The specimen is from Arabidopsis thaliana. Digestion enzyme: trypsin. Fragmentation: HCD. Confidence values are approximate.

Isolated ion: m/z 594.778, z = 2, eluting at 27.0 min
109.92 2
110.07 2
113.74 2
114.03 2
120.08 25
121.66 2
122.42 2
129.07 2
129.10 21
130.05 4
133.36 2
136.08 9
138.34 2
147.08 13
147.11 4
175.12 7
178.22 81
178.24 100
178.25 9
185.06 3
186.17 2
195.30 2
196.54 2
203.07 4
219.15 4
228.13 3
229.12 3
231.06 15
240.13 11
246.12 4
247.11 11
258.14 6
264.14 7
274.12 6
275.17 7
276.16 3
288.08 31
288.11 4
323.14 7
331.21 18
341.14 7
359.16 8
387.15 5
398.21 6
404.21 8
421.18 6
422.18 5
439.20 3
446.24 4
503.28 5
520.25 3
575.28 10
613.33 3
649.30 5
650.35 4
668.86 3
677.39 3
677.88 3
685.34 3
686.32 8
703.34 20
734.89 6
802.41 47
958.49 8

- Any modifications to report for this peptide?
  The answer is yes: deamidation on N8.

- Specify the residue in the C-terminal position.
  Arginine (R).

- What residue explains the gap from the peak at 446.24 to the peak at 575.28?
  The two peaks differ by 129.04; this matches glutamate (E), residue mass 129.04.

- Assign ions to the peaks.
  175.12 = y1 +R; 331.21 = y3 +GV; 446.24 = y4 +N[Deamidated]; 575.28 = y5 +E; 703.34 = y6 +Q; 802.41 = y7 +V; 958.49 = y9 +GV; 231.06 = b2 +DD; 288.08 = b3 +G; 387.15 = b4 +V; 203.07 = a2; 359.16 = a4

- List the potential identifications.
  DDGVVQEN[Deamidated]GVR, probability 0.98

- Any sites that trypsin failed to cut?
  None.

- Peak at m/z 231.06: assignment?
  m/z 231.06 is identified as b2, representing the first 2 residues (DD), charge 1+.

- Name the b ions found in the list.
  b2, b3 and b4.

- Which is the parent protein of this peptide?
  PWWP domain-containing protein 3 (PDP3, Q9FNE4), residues 31 to 41; number of other genes with the same peptide: 3.